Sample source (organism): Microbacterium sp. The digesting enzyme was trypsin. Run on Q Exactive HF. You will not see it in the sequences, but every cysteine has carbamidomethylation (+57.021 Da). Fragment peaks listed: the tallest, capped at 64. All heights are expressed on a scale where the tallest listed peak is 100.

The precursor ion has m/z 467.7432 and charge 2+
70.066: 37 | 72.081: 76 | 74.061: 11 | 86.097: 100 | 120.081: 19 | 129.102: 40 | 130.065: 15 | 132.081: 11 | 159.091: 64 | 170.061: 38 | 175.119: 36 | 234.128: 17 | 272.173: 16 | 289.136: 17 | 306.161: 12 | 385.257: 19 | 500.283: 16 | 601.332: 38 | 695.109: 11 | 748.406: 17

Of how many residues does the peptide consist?
Length: 7 residues.

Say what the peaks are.
imm. L/I at 86.10, imm. W at 159.09, y5 at 601.33, imm. P at 70.07, y1 at 175.12, imm. F at 120.08, y3 at 385.26, y6 at 748.41, y2 at 272.17, y4 at 500.28, a2 at 306.16, imm. T at 74.06

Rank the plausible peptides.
{"WFTDLPR": "very high"}

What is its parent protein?
Integral membrane protein (MLI01_02520, A0A4Y4B504, Microbacterium maritypicum), residues 35 to 41 (not unique: other genes encoding it, 3).

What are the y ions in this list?
y1, y2, y3, y4, y5 and y6.